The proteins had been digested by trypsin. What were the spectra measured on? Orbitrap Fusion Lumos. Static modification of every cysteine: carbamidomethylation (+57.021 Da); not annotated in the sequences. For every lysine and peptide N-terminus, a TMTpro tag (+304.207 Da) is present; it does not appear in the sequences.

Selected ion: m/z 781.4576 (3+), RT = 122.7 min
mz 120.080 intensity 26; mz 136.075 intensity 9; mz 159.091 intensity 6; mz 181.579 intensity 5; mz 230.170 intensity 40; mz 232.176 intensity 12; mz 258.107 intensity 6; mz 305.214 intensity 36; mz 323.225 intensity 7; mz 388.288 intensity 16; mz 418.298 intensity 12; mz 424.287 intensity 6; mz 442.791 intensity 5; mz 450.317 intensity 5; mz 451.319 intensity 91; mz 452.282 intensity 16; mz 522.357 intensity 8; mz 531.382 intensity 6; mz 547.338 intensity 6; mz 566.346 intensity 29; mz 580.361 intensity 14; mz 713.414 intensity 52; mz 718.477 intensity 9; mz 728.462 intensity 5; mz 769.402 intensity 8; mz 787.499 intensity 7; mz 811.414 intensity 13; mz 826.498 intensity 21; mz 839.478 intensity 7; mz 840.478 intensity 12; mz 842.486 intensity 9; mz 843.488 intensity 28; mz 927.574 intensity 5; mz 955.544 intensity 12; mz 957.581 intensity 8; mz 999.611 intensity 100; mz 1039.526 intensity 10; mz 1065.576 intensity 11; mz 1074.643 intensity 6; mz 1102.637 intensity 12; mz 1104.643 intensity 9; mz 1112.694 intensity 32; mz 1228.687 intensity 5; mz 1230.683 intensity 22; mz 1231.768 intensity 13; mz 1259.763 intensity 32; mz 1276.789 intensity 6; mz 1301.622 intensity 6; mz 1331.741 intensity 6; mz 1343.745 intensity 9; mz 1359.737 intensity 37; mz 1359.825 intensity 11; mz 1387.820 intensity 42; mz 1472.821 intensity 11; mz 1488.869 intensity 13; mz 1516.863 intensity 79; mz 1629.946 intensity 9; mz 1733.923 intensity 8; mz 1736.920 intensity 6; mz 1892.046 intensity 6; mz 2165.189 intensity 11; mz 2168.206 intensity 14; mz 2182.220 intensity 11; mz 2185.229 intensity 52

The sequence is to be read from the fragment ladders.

Neutral precursor mass: 2341.351 Da, from m/z 781.4576 at charge 3+.

y series, C-terminal end first, starting from the mass of water plus a proton (19.018):
y1 451.319: +432.301 = K(+304.21)
y2 566.346: +115.027 = D
y3 713.414: +147.068 = F
y4 826.498: +113.084 = L/I
y5 955.544: +129.046 = E
y? 1343.745: +388.201 = an unresolved gap
Interval from the last y ion to the full peptide (MH+): 998.61 = an unresolved gap

The b-ion series, read from the N-terminus, with a start of 1.007 (one proton):
b1 452.282: +451.275 = F with the terminal +304.21
b3 999.611: +547.329 = a gap consistent with D + K(+304.21)
b4 1112.694: +113.083 = L/I
b5 1259.763: +147.069 = F
b6 1387.820: +128.057 = Q
b7 1516.863: +129.043 = E
b8 1629.946: +113.083 = L/I
b10 1892.046: +262.100 = a gap consistent with D + F, or M + M
Whole peptide (MH+, less water) minus the last b ion: 432.30 = K(+304.21)

Together the steps give F[547.329]LFQELFDK, with each open stretch written as its mass. Each L may be isoleucine.

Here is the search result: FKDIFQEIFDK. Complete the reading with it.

547.329 = K(tmtpro)D (calculated 547.329)
Peptide mass: 2341.350 Da (calculated).

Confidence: 99%
Fragment annotation:
120.080 imm. F
258.107 int(QE)
305.214 cleaved tag
424.287 a1
442.791 b2++
451.319 y1
452.282 b1
566.346 y2
713.414 y3
826.498 y4
955.544 y5
999.611 b3
1112.694 b4
1231.768 a5
1259.763 b5
1343.745 y8
1359.825 a6
1387.820 b6
1488.869 a7
1516.863 b7
1629.946 b8
1892.046 b10